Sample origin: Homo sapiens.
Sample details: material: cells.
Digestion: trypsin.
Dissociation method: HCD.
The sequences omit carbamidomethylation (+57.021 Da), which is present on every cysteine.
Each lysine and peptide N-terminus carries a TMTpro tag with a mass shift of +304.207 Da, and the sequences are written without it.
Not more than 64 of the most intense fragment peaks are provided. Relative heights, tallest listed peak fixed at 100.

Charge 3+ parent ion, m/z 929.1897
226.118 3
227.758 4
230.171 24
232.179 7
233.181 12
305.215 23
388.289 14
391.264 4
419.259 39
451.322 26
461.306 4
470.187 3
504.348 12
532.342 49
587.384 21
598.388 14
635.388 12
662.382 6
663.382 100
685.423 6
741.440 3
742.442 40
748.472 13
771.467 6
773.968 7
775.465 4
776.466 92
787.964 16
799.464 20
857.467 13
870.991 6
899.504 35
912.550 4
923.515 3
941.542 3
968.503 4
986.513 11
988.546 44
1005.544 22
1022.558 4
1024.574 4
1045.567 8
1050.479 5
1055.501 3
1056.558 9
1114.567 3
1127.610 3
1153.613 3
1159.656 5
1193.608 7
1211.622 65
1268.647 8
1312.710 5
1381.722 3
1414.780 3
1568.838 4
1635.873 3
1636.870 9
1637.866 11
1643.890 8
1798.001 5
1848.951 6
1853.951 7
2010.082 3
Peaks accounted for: y1 451.322, y2 598.388, y3 685.423, y4 742.442, y5 857.467, y6 986.513, y7 1114.567, y8 1211.622, y10++ 870.991, y11 1798.001, y11++ 899.504, y13 2010.082, y13++ 1005.544, y15++ 1127.610, b1 419.259, b2 532.342, b3 663.382, b4 776.466, b6 988.546, b7 1045.567, b9++ 787.964, b13++ 1022.558, y6-H2O 968.503, y8-H2O 1193.608, a1 391.264, a2 504.348, a3 635.388, a4 748.472, precursor-NH3+++ 923.515, internal PQ 226.118, internal PQED 470.187, internal GPK 587.384, internal PDGPK 799.464, cleaved tag 305.215
Proposed sequence: NLMLPDGPKPQEDGSFK
Match probability: 90%
Not ruled out: none
Elemental formula: C106[13C]21H204N24[15N]6O36S
Error: +6.1 ppm
Intensity explained: 79%
Cleavages seen: 14 of 16
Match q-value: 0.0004
Observed mass: 2784.547 Da